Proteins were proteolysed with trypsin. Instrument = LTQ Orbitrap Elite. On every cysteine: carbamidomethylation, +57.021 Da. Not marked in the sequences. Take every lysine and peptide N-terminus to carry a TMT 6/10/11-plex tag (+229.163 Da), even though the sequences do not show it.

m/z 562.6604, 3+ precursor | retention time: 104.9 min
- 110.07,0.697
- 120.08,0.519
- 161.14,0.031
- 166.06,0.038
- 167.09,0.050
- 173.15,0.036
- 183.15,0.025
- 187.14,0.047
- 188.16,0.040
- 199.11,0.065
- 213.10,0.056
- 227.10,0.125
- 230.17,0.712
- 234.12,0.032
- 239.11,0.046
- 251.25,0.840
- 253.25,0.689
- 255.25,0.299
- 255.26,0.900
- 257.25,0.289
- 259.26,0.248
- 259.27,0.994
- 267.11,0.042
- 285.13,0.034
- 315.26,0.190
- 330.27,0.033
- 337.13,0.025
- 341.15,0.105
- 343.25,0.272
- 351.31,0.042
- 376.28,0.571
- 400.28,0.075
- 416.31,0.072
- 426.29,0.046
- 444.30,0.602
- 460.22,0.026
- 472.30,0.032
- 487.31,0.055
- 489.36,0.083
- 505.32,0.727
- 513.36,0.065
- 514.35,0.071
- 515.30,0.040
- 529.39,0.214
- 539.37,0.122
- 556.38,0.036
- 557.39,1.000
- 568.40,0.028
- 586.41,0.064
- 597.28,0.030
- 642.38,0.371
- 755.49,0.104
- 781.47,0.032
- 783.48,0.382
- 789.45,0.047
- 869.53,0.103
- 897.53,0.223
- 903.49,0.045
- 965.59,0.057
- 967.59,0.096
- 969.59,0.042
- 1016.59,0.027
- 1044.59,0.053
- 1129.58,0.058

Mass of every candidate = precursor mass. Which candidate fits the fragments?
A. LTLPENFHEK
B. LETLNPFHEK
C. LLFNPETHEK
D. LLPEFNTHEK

Answer: A
Matched b and y ions: 12 for A, 8 for B, 5 for C and 5 for D.

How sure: 99%
Ions assigned: y1+ +K (376.28), y2+ +E (505.32), y3+ +H (642.38), y4+ +F (789.45), y5+ +N (903.49), y7+ +PE (1129.58), b1+ +L (343.25), b2+ +T (444.30), b3+ +L (557.39), b5+ +PE (783.48), b6+ +N (897.53), b7+ +F (1044.59), y2-H2O+ (487.31), b2-H2O+ (426.29), b3-H2O+ (539.37), a1+ (315.26), a2+ (416.31), a3+ (529.39), a5+ (755.49), a6+ (869.53), a7+ (1016.59), internal PE-CO (199.11), internal PE (227.10), internal HE-CO (239.11), internal HE (267.11), internal FH (285.13), internal PEN (341.15), immonium H (110.07), immonium F (120.08), cleaved tag (230.17)